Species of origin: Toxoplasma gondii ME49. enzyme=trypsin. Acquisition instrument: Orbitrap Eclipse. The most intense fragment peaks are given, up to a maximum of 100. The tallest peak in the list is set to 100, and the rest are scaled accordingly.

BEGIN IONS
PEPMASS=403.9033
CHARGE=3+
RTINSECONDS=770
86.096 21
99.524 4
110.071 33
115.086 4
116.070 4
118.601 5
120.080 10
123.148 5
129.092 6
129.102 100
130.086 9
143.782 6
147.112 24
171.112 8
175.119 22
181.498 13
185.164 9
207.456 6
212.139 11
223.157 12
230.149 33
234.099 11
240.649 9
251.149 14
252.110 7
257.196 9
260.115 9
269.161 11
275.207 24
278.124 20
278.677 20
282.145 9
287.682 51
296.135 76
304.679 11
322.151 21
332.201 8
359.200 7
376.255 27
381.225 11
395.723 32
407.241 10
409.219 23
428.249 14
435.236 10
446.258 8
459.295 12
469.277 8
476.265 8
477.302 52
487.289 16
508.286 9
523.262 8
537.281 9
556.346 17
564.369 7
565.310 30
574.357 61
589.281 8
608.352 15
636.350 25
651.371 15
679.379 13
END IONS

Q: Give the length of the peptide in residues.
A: The peptide is 12 residues long.

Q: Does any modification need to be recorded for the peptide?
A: Negative.

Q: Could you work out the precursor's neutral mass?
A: A neutral mass of 1208.688 Da follows from (m/z − 1.00728) × 3.

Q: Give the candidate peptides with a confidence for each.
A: {"GTHIVGAPTTKK": "99%"}

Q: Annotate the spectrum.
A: 129.102 -> y1-H2O, 296.135 -> b3, 574.357 -> y5, 477.302 -> y4, 287.682 -> y5^2, 110.071 -> immonium H, 230.149 -> y4-H2O^2, 565.310 -> b6, 376.255 -> y3, 636.350 -> b7, 275.207 -> y2, 147.112 -> y1, 409.219 -> b4, 86.096 -> immonium L/I, 278.124 -> b3-H2O, 278.677 -> y5-H2O^2, 556.346 -> y5-H2O, 608.352 -> a7, 251.149 -> internal HI, 428.249 -> internal PTTK, 459.295 -> y4-H2O, 223.157 -> internal HI-CO, 381.225 -> a4, 407.241 -> internal HIVG, 508.286 -> b5, 257.196 -> y2-H2O, 130.086 -> y1-NH3

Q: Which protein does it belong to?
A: Small ribosomal subunit protein uS5 (RPS2, A0A125YUG3), residues 183 to 194.